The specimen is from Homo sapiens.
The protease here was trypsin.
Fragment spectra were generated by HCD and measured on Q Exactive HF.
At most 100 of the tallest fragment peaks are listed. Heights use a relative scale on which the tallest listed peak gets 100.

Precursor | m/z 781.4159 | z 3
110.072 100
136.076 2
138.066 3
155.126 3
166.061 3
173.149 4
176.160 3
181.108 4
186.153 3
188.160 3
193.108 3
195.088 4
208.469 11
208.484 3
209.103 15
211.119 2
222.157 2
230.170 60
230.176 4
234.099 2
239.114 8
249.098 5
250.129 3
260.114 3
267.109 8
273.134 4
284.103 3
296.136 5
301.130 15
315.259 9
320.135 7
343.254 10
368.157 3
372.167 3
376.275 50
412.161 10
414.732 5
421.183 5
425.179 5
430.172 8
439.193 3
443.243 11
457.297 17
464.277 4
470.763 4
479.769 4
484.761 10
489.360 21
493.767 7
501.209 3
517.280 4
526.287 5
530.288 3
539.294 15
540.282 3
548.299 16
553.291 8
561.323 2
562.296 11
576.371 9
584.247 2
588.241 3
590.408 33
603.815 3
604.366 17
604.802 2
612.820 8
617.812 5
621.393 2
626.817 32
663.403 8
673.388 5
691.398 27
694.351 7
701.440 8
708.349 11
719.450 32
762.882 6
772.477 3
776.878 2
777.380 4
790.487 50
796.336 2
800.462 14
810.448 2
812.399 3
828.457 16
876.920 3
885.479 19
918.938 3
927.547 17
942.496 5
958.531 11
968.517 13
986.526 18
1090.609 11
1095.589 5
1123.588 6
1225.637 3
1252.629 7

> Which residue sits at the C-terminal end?
Residue: lysine (K).

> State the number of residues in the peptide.
It has 16 residues.

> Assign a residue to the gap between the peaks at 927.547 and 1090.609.
The spacing of 163.062 matches tyrosine (Y), whose residue mass is 163.063.

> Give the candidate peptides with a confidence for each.
1) (+229.16)-LNFSHGTHEYHAETIK(+229.16) [confident, 99%]

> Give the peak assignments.
imm. H = 110.07 | imm. Y = 136.08 | HA-CO internal = 181.11 | HG internal = 195.09 | HA internal = 209.10 | TH-CO internal = 211.12 | tag ion = 230.17 | TH internal = 239.11 | HE-H2O internal = 249.10 | HE internal = 267.11 | YH-CO internal = 273.13 | HGT internal = 296.14 | YH internal = 301.13 | a1 = 315.26 | b1 = 343.25 | THE internal = 368.16 | FSH internal = 372.17 | y1 = 376.28 | HEY-H2O internal = 412.16 | b5 2+ = 414.73 | GTHE internal = 425.18 | HEY internal = 430.17 | HAET internal = 439.19 | b6 2+ = 443.24 | b2 = 457.30 | y6 2+ = 464.28 | b7-H2O 2+ = 484.76 | y2 = 489.36 | b7 2+ = 493.77 | EYHA internal = 501.21 | b8-H2O 2+ = 553.29 | b8 2+ = 562.30 | a3 = 576.37 | y3 = 590.41 | b3 = 604.37 | b9-H2O 2+ = 617.81 | b9 2+ = 626.82 | a4 = 663.40 | b4-H2O = 673.39 | b4 = 691.40 | y4-H2O = 701.44 | b10 2+ = 708.35 | y4 = 719.45 | y5-H2O = 772.48 | b11 2+ = 776.88 | b11 2+ M+1 = 777.38 | y5 = 790.49 | a5 = 800.46 | b5-H2O = 810.45 | b12 2+ = 812.40 | b5 = 828.46 | b13 2+ = 876.92 | b6 = 885.48 | b14-NH3 2+ = 918.94 | y6 = 927.55 | a7 = 958.53 | b7-H2O = 968.52 | b7 = 986.53 | y7 = 1090.61 | a8 = 1095.59 | b8 = 1123.59 | b9 = 1252.63

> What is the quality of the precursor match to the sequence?
The computed m/z is 781.4146; the error is therefore +1.6 ppm.

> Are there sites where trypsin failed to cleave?
Missed sites: 0.